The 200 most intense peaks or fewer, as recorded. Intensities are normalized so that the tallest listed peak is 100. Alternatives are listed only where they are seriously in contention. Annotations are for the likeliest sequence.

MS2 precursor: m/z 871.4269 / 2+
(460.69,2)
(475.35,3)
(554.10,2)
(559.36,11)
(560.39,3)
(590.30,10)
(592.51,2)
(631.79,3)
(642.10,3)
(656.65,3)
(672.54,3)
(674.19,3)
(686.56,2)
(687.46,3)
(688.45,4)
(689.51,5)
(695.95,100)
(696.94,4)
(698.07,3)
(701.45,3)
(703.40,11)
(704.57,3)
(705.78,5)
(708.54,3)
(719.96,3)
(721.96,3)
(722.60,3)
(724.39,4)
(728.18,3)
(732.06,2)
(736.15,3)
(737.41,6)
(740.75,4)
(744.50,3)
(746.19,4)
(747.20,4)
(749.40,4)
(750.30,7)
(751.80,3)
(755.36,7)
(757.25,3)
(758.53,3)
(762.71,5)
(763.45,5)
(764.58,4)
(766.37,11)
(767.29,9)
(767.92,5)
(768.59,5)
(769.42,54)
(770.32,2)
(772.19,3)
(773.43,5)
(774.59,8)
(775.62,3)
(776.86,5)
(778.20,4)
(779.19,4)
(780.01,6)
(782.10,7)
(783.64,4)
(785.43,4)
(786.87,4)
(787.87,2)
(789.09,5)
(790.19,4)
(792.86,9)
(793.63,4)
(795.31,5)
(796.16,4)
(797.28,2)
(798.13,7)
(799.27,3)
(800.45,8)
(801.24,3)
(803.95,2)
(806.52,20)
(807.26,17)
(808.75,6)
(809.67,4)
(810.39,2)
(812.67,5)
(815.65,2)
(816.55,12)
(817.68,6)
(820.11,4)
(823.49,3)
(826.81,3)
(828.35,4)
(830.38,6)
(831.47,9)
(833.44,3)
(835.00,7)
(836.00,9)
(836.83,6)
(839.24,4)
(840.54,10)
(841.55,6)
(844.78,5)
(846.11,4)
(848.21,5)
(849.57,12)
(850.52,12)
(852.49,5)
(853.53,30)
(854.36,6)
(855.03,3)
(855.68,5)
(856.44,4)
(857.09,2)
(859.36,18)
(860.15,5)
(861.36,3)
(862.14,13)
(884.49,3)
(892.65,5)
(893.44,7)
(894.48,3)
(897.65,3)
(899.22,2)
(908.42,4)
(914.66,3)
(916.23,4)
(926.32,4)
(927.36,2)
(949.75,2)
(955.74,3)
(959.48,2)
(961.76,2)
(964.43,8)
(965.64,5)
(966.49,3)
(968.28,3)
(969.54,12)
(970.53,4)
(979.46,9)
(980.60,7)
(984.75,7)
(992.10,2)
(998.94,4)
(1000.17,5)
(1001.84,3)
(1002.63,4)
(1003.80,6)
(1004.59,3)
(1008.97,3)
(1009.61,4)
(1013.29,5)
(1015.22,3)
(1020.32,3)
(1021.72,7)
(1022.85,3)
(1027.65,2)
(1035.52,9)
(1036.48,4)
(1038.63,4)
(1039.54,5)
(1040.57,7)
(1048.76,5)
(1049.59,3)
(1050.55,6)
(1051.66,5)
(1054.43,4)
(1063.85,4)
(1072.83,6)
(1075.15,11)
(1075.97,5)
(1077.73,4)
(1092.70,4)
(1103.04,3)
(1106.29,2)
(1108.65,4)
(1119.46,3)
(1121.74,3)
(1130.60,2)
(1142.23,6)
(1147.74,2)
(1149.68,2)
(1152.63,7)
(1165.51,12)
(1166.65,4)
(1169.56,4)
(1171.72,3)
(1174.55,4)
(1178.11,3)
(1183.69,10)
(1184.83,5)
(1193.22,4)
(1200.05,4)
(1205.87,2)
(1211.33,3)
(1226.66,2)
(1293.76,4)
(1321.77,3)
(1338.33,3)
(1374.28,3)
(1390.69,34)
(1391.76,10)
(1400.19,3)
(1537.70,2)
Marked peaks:
y4	475.35
b5-H2O	559.36
y5	590.30
y12^2	695.95
y6	703.40
y6 13C	704.57
b7	763.45
y13^2	769.42
y7	816.55
y7 13C	817.68
b8-H2O	908.42
y8	979.46
y8 13C	980.60
b9	1039.54
y9	1050.55
b10	1152.63
y10	1165.51
y10 13C	1166.65
y12	1390.69
y12 13C	1391.76
Shortlist: {"GFFPQDAYLLDNVDK": "99%"}
Modifications: none; Monoisotopic mass: 1740.8359 Da; Intensity explained: 27%; Bond coverage: 9 of 14; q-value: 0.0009; Protein match: Proline iminopeptidase (KP509_26G033100, A0A8T2RM36); Position in protein: 309-323; Precursor neutral mass: 1740.839 Da

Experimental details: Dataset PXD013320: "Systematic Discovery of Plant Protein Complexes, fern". The material is from Ceratopteris richardii. The peptides result from digestion with trypsin. Source instrument: Orbitrap Fusion. Fragment masses are of low resolution, good to about 0.5 m/z.